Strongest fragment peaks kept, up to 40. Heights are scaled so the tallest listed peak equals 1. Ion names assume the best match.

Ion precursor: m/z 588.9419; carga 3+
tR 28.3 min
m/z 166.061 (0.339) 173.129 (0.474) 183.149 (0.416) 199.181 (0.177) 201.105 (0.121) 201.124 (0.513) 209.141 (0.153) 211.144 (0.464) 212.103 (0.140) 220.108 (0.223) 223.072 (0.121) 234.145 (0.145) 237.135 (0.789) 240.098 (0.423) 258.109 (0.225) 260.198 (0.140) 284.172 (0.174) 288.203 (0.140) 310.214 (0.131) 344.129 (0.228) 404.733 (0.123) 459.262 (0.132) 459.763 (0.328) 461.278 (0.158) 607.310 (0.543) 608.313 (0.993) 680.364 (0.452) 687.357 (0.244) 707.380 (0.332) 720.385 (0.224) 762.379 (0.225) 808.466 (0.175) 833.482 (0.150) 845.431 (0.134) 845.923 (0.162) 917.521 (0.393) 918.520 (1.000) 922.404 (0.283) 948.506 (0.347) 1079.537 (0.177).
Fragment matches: y2 at 284.172, y6 at 762.379, y7 at 922.404
Leading candidate: NC(+57.02)QVDLLC(+57.02)SYDLHK (0.60)

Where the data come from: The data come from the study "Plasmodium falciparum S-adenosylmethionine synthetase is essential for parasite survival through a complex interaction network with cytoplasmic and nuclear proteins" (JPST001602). Sample conditions: organism: Plasmodium falciparum; strain: NF54; extract: streptavidin pull-down of biotinylated proteins; method: nanoLC-MS/MS Orbitrap Exploris 480 DDA positive mode. Proteins were digested with trypsin. MS2 fragmentation method: HCD.